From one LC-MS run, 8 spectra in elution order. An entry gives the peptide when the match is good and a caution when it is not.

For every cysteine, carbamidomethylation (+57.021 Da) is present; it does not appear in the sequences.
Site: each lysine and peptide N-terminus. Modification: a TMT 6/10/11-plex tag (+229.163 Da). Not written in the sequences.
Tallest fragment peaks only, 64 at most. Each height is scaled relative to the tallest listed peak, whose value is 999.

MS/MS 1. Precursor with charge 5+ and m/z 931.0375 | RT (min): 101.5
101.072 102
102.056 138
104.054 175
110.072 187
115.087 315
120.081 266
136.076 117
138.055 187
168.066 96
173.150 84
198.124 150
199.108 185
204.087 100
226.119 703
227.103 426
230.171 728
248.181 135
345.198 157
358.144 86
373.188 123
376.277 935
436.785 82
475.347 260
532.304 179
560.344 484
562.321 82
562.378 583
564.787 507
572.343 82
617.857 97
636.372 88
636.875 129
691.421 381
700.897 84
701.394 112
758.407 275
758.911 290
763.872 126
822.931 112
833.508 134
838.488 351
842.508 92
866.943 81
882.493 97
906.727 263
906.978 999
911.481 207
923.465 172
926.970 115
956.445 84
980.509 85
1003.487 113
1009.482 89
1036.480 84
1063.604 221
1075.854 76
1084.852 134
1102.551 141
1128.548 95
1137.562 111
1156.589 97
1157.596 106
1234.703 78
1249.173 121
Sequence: DLKGPSSQEDESGGLEDS(ph)PDRGACSTPEM(ox)PQFESVK via the M+1 peak
Posterior probability: 45%
Could also be: DLKGPSSQEDESGGLEDSPDRGACST(ph)PEM(ox)PQFESVK via the M+1 peak (prob. 30%); DLKGPSSQEDESGGLEDSPDRGACS(ph)TPEM(ox)PQFESVK via the M+1 peak (prob. 10%)
The doubt is over which residue is modified.
Protein match: Band 4.1-like protein 1 (Epb41l1, Q9Z2H5)
Precursor neutral mass: 4650.151 Da (M+1 peak)
Labelled peaks (first sequence):
101.072 102 immonium Q
102.056 138 immonium E
104.054 175 immonium M
110.072 187 ?
115.087 315 ?
120.081 266 immonium F
136.076 117 ?
138.055 187 ?
168.066 96 ?
173.150 84 ?
198.124 150 ?
199.108 185 ?
204.087 100 ?
226.119 703 ?
227.103 426 ?
230.171 728 cleaved tag
248.181 135 ?
345.198 157 b1
358.144 86 ?
373.188 123 internal PQF
376.277 935 y1
436.785 82 b4²⁺
475.347 260 y2
532.304 179 y7²⁺
560.344 484 ?
562.321 82 ?
562.378 583 y3
564.787 507 ?
572.343 82 b7²⁺
617.857 97 ?
636.372 88 b8²⁺
636.875 129 b8²⁺+i
691.421 381 y4
700.897 84 b9²⁺
701.394 112 b9²⁺+i
758.407 275 b10²⁺
758.911 290 b10²⁺+i
763.872 126 ?
822.931 112 b11²⁺
833.508 134 ?
838.488 351 y5
842.508 92 ?
866.943 81 ?
882.493 97 ?
906.727 263 ?
906.978 999 ?
911.481 207 ?
923.465 172 b14²⁺
926.970 115 ?
956.445 84 ?
980.509 85 ?
1003.487 113 ?
1009.482 89 ?
1036.480 84 ?
1063.604 221 y7
1075.854 76 ?
1084.852 134 ?
1102.551 141 ?
1128.548 95 ?
1137.562 111 ?
1156.589 97 ?
1157.596 106 ?
1234.703 78 ?
1249.173 121 ?

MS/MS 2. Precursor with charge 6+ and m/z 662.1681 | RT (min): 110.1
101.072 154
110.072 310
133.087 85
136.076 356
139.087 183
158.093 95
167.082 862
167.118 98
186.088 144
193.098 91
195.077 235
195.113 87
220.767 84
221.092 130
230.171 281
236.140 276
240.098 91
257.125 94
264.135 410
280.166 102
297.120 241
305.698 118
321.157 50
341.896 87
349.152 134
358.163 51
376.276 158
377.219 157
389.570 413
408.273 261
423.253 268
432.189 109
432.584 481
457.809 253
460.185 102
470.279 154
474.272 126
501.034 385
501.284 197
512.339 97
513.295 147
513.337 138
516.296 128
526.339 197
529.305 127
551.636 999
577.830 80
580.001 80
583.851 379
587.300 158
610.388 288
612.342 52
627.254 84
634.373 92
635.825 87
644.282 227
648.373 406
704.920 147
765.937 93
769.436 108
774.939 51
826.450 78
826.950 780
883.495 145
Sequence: VKEVHDELEDLPS(ph)PPPPLS(ph)PPPTTS(ph)PHK
Posterior probability: 75%
Could also be: VKEVHDELEDLPS(ph)PPPPLS(ph)PPPT(ph)TSPHK (prob. 10%); VKEVHDELEDLPS(ph)PPPPLS(ph)PPPTT(ph)SPHK (prob. 10%)
The doubt is over which residue is modified.
Protein match: Gephyrin (Gphn, Q8BUV3)
Precursor neutral mass: 3966.965 Da
Labelled peaks (first sequence):
101.072 154 ?
110.072 310 immonium H
133.087 85 ?
136.076 356 ?
139.087 183 ?
158.093 95 ?
167.082 862 ?
167.118 98 internal PP-CO
186.088 144 ?
193.098 91 ?
195.077 235 ?
195.113 87 internal PP
220.767 84 ?
221.092 130 ?
230.171 281 cleaved tag
236.140 276 ?
240.098 91 ?
257.125 94 ?
264.135 410 ?
280.166 102 ?
297.120 241 ?
305.698 118 y3²⁺
321.157 50 ?
341.896 87 ?
349.152 134 ?
358.163 51 internal DEL
376.276 158 y1
377.219 157 ?
389.570 413 b6³⁺
408.273 261 b3²⁺
423.253 268 ?
432.189 109 ?
432.584 481 b7³⁺
457.809 253 b4²⁺
460.185 102 ?
470.279 154 b8³⁺
474.272 126 ?
501.034 385 ?
501.284 197 ?
512.339 97 ?
513.295 147 b9³⁺
513.337 138 y2
516.296 128 ?
526.339 197 b5²⁺
529.305 127 ?
551.636 999 b10³⁺
577.830 80 ?
580.001 80 ?
583.851 379 b6²⁺
587.300 158 y8²⁺
610.388 288 y3
612.342 52 ?
627.254 84 ?
634.373 92 ?
635.825 87 y9²⁺
644.282 227 ?
648.373 406 b7²⁺
704.920 147 b8²⁺
765.937 93 ?
769.436 108 b9²⁺
774.939 51 ?
826.450 78 ?
826.950 780 b10²⁺
883.495 145 b11²⁺

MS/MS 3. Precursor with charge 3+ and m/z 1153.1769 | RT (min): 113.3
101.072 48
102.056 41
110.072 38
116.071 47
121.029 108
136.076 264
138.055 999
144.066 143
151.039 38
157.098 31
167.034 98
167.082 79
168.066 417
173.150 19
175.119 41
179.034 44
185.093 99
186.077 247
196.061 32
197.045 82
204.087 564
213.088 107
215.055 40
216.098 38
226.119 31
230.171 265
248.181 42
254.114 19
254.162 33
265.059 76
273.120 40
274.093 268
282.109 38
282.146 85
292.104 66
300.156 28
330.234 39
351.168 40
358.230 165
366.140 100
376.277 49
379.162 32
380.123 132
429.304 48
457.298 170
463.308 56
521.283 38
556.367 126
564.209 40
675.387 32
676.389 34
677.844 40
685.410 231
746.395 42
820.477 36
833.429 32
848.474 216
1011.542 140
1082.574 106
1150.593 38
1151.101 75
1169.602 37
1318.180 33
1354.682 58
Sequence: QVVEYYASQGIS(ph)PGAPRPSTPAM(ox)T(ph)PSPS(ph)P
Posterior probability: 25%
Could also be: QVVEYYASQGISPGAPRPST(ph)PAM(ox)T(ph)PSPS(ph)P (prob. 15%); QVVEYYASQGIS(ph)PGAPRPST(ph)PAM(ox)TPSPS(ph)P (prob. 10%); QVVEYYASQGIS(ph)PGAPRPSTPAM(ox)TPS(ph)PS(ph)P (prob. 10%)
The doubt is over which residue is modified.
Precursor neutral mass: 3456.509 Da
Labelled peaks (first sequence):
101.072 48 immonium Q
102.056 41 immonium E
110.072 38 ?
116.071 47 y1
121.029 108 ?
136.076 264 immonium Y
138.055 999 ?
144.066 143 ?
151.039 38 ?
157.098 31 ?
167.034 98 ?
167.082 79 ?
168.066 417 ?
173.150 19 ?
175.119 41 ?
179.034 44 ?
185.093 99 y2-H3PO4
186.077 247 ?
196.061 32 ?
197.045 82 ?
204.087 564 ?
213.088 107 ?
215.055 40 ?
216.098 38 ?
226.119 31 internal PGA
230.171 265 cleaved tag
248.181 42 ?
254.114 19 ?
254.162 33 ?
265.059 76 y2-H2O
273.120 40 internal SQG
274.093 268 ?
282.109 38 ?
282.146 85 y3-H3PO4
292.104 66 ?
300.156 28 ?
330.234 39 a1
351.168 40 ?
358.230 165 b1
366.140 100 ?
376.277 49 ?
379.162 32 ?
380.123 132 y3
429.304 48 a2
457.298 170 b2
463.308 56 ?
521.283 38 ?
556.367 126 b3
564.209 40 y5
675.387 32 ?
676.389 34 ?
677.844 40 ?
685.410 231 b4
746.395 42 ?
820.477 36 a5
833.429 32 ?
848.474 216 b5
1011.542 140 b6
1082.574 106 b7
1150.593 38 b20-H3PO4²⁺
1151.101 75 b20-H3PO4²⁺+i
1169.602 37 b8
1318.180 33 ?
1354.682 58 b10

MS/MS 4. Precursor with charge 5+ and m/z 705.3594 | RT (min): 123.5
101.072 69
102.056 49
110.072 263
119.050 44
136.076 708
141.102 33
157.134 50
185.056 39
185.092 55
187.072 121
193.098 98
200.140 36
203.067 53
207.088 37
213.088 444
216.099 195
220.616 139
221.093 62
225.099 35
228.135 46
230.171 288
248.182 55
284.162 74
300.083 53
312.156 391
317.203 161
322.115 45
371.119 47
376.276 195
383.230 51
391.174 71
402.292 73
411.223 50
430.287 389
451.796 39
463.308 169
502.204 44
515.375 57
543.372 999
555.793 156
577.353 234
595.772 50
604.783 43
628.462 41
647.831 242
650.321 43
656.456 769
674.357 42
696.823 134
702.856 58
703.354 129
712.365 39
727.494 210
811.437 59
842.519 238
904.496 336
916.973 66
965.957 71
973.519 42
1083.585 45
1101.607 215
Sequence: SLLLADSN(deam)GYTNLPDVVQPSHS(ph)PTENSK
Posterior probability: 85%
Could also be: SLLLADSNGYTNLPDVVQPSHS(ph)PTENSK via the M+1 peak (prob. 5%)
A deamidated peptide is hard to tell from a heavier isotope of the unmodified one.
Protein match: Misshapen-like kinase 1 (Mink1, Q9JM52)
Precursor neutral mass: 3521.761 Da
Labelled peaks (first sequence):
101.072 69 immonium Q
102.056 49 immonium E
110.072 263 immonium H
119.050 44 ?
136.076 708 immonium Y
141.102 33 ?
157.134 50 ?
185.056 39 internal DS-H2O
185.092 55 internal PS
187.072 121 internal AD
193.098 98 internal GY-CO
200.140 36 internal NL-CO
203.067 53 internal DS
207.088 37 internal SH-H2O
213.088 444 internal PD
216.099 195 internal TN
220.616 139 ?
221.093 62 internal GY
225.099 35 internal SH
228.135 46 internal NL
230.171 288 cleaved tag
248.182 55 ?
284.162 74 ?
300.083 53 ?
312.156 391 internal PDV
317.203 161 b1
322.115 45 ?
371.119 47 ?
376.276 195 y1
383.230 51 ?
391.174 71 ?
402.292 73 a2
411.223 50 internal PDVV
430.287 389 b2
451.796 39 ?
463.308 169 y2
502.204 44 ?
515.375 57 a3
543.372 999 b3
555.793 156 y8-H3PO4²⁺
577.353 234 y3
595.772 50 y8-H2O²⁺
604.783 43 y8²⁺
628.462 41 a4
647.831 242 y10-H3PO4²⁺
650.321 43 ?
656.456 769 b4
674.357 42 ?
696.823 134 y10²⁺
702.856 58 ?
703.354 129 ?
712.365 39 ?
727.494 210 b5
811.437 59 ?
842.519 238 b6
904.496 336 y6
916.973 66 y15-H3PO4²⁺
965.957 71 y15²⁺
973.519 42 y7-H3PO4
1083.585 45 b9-H2O
1101.607 215 b9

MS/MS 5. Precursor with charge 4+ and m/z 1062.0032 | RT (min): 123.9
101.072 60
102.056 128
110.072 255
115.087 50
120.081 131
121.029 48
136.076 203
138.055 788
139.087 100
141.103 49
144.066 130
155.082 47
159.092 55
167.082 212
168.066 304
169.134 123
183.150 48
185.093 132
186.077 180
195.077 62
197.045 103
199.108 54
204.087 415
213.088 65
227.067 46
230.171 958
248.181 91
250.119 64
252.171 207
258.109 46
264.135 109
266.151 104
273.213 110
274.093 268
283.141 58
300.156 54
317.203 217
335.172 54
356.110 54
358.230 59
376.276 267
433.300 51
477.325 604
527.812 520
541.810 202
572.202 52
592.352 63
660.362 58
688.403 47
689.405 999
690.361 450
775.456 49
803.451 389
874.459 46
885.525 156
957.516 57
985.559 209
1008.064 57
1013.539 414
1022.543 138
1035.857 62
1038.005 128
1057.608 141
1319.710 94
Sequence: SPFEIIS(ph)PPAS(ph)PPEM(ox)TGQRVPSAPGQES(ph)PVPDTK
Posterior probability: 55%
Could also be: SPFEIIS(ph)PPASPPEM(ox)TGQRVPS(ph)APGQES(ph)PVPDTK (prob. 10%); SPFEIIS(ph)PPAS(ph)PPEM(ox)TGQRVPS(ph)APGQESPVPDTK (prob. 10%); SPFEIIS(ph)PPASPPEM(ox)T(ph)GQRVPSAPGQES(ph)PVPDTK (prob. 5%)
The doubt is over which residue is modified.
Precursor neutral mass: 4243.984 Da
Labelled peaks (first sequence):
101.072 60 immonium Q
102.056 128 immonium E
110.072 255 ?
115.087 50 ?
120.081 131 immonium F
121.029 48 ?
136.076 203 ?
138.055 788 ?
139.087 100 ?
141.103 49 ?
144.066 130 ?
155.082 47 ?
159.092 55 ?
167.082 212 ?
168.066 304 ?
169.134 123 ?
183.150 48 ?
185.093 132 ?
186.077 180 ?
195.077 62 ?
197.045 103 ?
199.108 54 ?
204.087 415 ?
213.088 65 ?
227.067 46 ?
230.171 958 cleaved tag
248.181 91 ?
250.119 64 ?
252.171 207 ?
258.109 46 ?
264.135 109 ?
266.151 104 internal PPA
273.213 110 ?
274.093 268 ?
283.141 58 internal PGQ
300.156 54 ?
317.203 217 b1
335.172 54 ?
356.110 54 ?
358.230 59 ?
376.276 267 y1
433.300 51 ?
477.325 604 y2
527.812 520 ?
541.810 202 ?
572.202 52 ?
592.352 63 y3
660.362 58 ?
688.403 47 ?
689.405 999 y4
690.361 450 b4
775.456 49 a5
803.451 389 b5
874.459 46 ?
885.525 156 y6
957.516 57 ?
985.559 209 b7-H3PO4
1008.064 57 ?
1013.539 414 ?
1022.543 138 ?
1035.857 62 ?
1038.005 128 ?
1057.608 141 ?
1319.710 94 ?

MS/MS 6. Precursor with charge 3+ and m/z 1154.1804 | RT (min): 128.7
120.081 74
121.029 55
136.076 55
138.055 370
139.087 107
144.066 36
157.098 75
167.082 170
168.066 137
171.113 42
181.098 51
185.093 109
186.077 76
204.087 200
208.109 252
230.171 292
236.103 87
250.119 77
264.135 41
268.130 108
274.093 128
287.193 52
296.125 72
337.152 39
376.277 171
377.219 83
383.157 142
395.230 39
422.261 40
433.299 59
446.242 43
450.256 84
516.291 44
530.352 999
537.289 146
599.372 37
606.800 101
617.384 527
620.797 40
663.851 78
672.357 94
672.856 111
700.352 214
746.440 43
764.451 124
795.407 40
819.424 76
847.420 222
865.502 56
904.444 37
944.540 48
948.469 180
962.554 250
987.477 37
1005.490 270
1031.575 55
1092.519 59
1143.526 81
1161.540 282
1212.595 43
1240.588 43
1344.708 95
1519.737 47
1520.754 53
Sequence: GYSYFTGSSPPLS(ph)PST(ph)PSES(ph)PTFSPGK
Posterior probability: 70%
Could also be: GYSYFTGSSPPLS(ph)PS(ph)TPSES(ph)PTFSPGK (prob. 15%); GYSYFTGSSPPLSPS(ph)T(ph)PSES(ph)PTFSPGK (prob. 10%)
The doubt is over which residue is modified.
Protein match: Protein bassoon (Bsn, O88737)
Precursor neutral mass: 3459.519 Da
Labelled peaks (first sequence):
120.081 74 immonium F
121.029 55 ?
136.076 55 immonium Y
138.055 370 ?
139.087 107 ?
144.066 36 ?
157.098 75 internal SP-CO
167.082 170 internal SP-H2O
168.066 137 ?
171.113 42 ?
181.098 51 ?
185.093 109 internal SP
186.077 76 ?
204.087 200 ?
208.109 252 ?
230.171 292 cleaved tag
236.103 87 ?
250.119 77 ?
264.135 41 ?
268.130 108 ?
274.093 128 ?
287.193 52 b1
296.125 72 ?
337.152 39 ?
376.277 171 y1
377.219 83 ?
383.157 142 ?
395.230 39 internal SPPL
422.261 40 a2
433.299 59 y2
446.242 43 ?
450.256 84 b2
516.291 44 y8-H3PO4²⁺
530.352 999 y3
537.289 146 b3
599.372 37 y4-H2O
606.800 101 ?
617.384 527 y4
620.797 40 y9-H2O²⁺
663.851 78 ?
672.357 94 a4
672.856 111 y11-H3PO4²⁺
700.352 214 b4
746.440 43 y5-H2O
764.451 124 y5
795.407 40 ?
819.424 76 a5
847.420 222 b5
865.502 56 y6
904.444 37 ?
944.540 48 y7-H2O
948.469 180 b6
962.554 250 y7
987.477 37 b7-H2O
1005.490 270 b7
1031.575 55 y8-H3PO4
1092.519 59 b8
1143.526 81 ?
1161.540 282 b9-H2O
1212.595 43 ?
1240.588 43 y9-H2O
1344.708 95 y11-H3PO4
1519.737 47 ?
1520.754 53 ?

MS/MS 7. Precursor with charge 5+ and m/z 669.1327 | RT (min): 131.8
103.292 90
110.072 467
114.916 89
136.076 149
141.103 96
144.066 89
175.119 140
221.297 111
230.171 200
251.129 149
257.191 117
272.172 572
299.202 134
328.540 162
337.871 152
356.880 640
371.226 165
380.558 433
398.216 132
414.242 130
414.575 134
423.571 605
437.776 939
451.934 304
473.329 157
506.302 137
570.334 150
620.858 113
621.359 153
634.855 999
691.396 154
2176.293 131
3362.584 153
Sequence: AKTDHGAEIVYKS(ph)PVVS(ph)GDTS(ph)PR
Posterior probability: 30%
Could also be: AKTDHGAEIVYKS(ph)PVVSGDT(ph)S(ph)PR (prob. 25%); AKTDHGAEIVYKSPVVS(ph)GDT(ph)S(ph)PR (prob. 15%); AKTDHGAEIVY(ph)KS(ph)PVVSGDTS(ph)PR (prob. 5%)
The doubt is over which residue is modified.
Precursor neutral mass: 3340.627 Da
Labelled peaks (first sequence):
103.292 90 ?
110.072 467 immonium H
114.916 89 ?
136.076 149 immonium Y
141.103 96 ?
144.066 89 ?
175.119 140 y1
221.297 111 ?
230.171 200 cleaved tag
251.129 149 ?
257.191 117 ?
272.172 572 y2
299.202 134 ?
328.540 162 ?
337.871 152 b5³⁺
356.880 640 b6³⁺
371.226 165 ?
380.558 433 b7³⁺
398.216 132 ?
414.242 130 ?
414.575 134 ?
423.571 605 b8³⁺
437.776 939 b4²⁺
451.934 304 ?
473.329 157 ?
506.302 137 b5²⁺
570.334 150 b7²⁺
620.858 113 ?
621.359 153 ?
634.855 999 b8²⁺
691.396 154 b9²⁺
2176.293 131 ?
3362.584 153 ?

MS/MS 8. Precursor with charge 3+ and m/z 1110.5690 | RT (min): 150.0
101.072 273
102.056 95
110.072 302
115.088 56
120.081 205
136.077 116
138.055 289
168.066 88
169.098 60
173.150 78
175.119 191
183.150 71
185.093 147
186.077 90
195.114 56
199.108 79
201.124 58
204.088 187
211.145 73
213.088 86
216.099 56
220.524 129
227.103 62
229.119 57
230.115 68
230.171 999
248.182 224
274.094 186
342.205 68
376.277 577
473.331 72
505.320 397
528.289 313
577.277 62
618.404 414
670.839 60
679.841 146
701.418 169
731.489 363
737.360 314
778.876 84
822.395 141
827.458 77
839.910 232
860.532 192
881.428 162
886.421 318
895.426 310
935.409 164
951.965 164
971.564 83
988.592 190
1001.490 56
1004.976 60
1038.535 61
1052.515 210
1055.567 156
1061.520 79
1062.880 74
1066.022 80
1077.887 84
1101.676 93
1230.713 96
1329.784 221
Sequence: RLS(ph)N(deam)GSIDSTDDTSQIVELQELLEK
Posterior probability: 90%
Could also be: none in contention
Protein match: Liprin-alpha-2 (Ppfia2, Q8BSS9)
Precursor neutral mass: 3328.685 Da
Labelled peaks:
101.072 273 immonium Q
102.056 95 immonium E
110.072 302 ?
115.088 56 ?
120.081 205 ?
136.077 116 ?
138.055 289 ?
168.066 88 ?
169.098 60 ?
173.150 78 ?
175.119 191 ?
183.150 71 ?
185.093 147 ?
186.077 90 ?
195.114 56 ?
199.108 79 ?
201.124 58 internal SI
204.088 187 ?
211.145 73 ?
213.088 86 ?
216.099 56 internal SQ
220.524 129 ?
227.103 62 ?
229.119 57 internal ID
230.115 68 ?
230.171 999 cleaved tag
248.182 224 ?
274.094 186 ?
342.205 68 b4-H3PO4²⁺
376.277 577 y1
473.331 72 ?
505.320 397 y2
528.289 313 b8-H3PO4²⁺
577.277 62 b8²⁺
618.404 414 y3
670.839 60 ?
679.841 146 b11-H3PO4²⁺
701.418 169 ?
731.489 363 y4
737.360 314 b12-H3PO4²⁺
778.876 84 ?
822.395 141 ?
827.458 77 b6-H3PO4
839.910 232 ?
860.532 192 y5
881.428 162 ?
886.421 318 ?
895.426 310 b15-H3PO4²⁺
935.409 164 b15-H2O²⁺
951.965 164 b16-H3PO4²⁺
971.564 83 y6-NH3
988.592 190 y6
1001.490 56 ?
1004.976 60 ?
1038.535 61 ?
1052.515 210 ?
1055.567 156 b8-H3PO4
1061.520 79 ?
1062.880 74 ?
1066.022 80 b18-H3PO4²⁺
1077.887 84 ?
1101.676 93 y7
1230.713 96 y8
1329.784 221 y9

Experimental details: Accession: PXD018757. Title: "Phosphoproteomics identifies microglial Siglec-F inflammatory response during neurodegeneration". The analysed material came from Mus musculus. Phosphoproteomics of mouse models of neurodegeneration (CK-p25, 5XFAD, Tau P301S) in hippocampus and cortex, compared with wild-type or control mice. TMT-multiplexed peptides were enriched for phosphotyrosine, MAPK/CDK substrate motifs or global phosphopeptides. Recorded for this sample: method: TMT labelled, phosphopeptide enrichment, LC-MS/MS. Protease: trypsin. Fragmented using HCD.